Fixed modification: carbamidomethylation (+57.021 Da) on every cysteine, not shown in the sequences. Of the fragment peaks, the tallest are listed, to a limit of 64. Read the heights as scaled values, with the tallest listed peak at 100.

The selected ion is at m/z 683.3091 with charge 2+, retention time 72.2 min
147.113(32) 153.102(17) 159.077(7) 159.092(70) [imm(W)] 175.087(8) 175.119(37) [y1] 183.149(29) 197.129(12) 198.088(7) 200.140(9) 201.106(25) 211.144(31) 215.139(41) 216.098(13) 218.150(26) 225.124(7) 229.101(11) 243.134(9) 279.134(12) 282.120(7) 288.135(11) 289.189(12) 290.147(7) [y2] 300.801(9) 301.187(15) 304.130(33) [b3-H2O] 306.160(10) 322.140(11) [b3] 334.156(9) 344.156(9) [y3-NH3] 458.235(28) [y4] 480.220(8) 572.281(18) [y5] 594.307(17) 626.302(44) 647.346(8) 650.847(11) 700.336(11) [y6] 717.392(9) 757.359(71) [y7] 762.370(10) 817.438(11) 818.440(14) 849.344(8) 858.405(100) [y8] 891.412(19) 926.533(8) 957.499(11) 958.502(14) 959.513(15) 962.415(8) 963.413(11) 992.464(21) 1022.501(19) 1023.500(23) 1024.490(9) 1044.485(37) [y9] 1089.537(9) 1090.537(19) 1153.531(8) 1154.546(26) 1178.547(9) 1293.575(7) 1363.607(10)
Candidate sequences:
- SSFWTGQNPADR, 90%
Theoretical neutral mass: 1364.6109 Da; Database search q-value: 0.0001; Protein: ATP-binding cassette, subfamily A (ABC1), member 8a (Abca8a, D3ZCF8); Taxon: Rattus norvegicus

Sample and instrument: The sample originates from Rattus norvegicus. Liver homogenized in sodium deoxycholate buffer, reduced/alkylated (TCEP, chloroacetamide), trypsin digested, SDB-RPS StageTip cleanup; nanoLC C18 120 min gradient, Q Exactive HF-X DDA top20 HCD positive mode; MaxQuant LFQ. Sample conditions: strain: Sprague-Dawley; material: liver; treatment: disulfiram; dose: 100 mg/kg body weight; medium: standard diet; time: 12 weeks. The protein sample was treated with trypsin for digestion. Fragmentation method: HCD.